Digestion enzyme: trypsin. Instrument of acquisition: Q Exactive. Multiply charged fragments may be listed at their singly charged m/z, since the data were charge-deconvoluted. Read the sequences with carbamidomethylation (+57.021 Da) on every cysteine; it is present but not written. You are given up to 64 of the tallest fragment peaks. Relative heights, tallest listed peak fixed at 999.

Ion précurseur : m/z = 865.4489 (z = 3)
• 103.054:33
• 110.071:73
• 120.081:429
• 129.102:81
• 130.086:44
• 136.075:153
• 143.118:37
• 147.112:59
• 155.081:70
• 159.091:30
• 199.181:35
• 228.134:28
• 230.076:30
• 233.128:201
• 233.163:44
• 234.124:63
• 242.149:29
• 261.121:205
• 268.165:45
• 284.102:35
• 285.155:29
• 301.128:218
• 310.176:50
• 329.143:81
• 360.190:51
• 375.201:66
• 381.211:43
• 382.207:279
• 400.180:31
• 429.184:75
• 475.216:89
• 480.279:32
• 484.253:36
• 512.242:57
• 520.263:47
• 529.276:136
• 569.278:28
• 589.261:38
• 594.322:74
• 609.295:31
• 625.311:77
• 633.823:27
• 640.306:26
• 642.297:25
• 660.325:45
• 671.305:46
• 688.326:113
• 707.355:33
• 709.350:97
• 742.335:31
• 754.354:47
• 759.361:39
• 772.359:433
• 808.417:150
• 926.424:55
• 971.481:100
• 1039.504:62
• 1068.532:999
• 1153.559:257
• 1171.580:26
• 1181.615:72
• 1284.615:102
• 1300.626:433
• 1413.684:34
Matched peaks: 147.11 y1+ +K | 310.18 y2+ +Y | 381.21 y3+ +A | 480.28 y4+ +V | 594.32 y5+ +N | 709.35 y6+ +D | 808.42 y7+ +V | 971.48 y8+ +Y | 1068.53 y9+ +P | 1181.62 y10+ +I | 301.13 b2+ +YH | 429.18 b3+ +Q | 772.36 b6+ +TLE | 926.42 b8+ +PG | 520.26 b9++ +L | 1153.56 b10+ +N | 1300.63 b11+ +F | 707.36 b12++ +I | 129.10 y1-H2O+ | 130.09 y1-NH3+ | 625.31 b5-H2O+ | 754.35 b6-H2O+ | 155.08 internal PG | 228.13 internal LN | 230.08 internal DN | 233.13 internal PY-CO | 261.12 internal PY | 268.17 internal PGL | 285.16 internal GLN | 329.14 internal VDN | 360.19 internal PYV | 375.20 internal LNF | 382.21 internal PGLN | 400.18 internal DNVA | 475.22 internal PYVD | 529.28 internal PGLNF | 589.26 internal PYVDN | 688.33 internal PYVDNV | 110.07 immonium H | 120.08 immonium F | 136.08 immonium Y
Best hit: YHQTLEPGLNFIIPYVDNVAYK - almost certain, 99%
Mods: none | Chemical formula: C123H180N28O34 | Theoretical neutral mass: 2593.3217 Da | Precursor mass error: +1.2 ppm | Intensity explained: 86% | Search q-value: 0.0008 | Precursor neutral mass: 2593.325 Da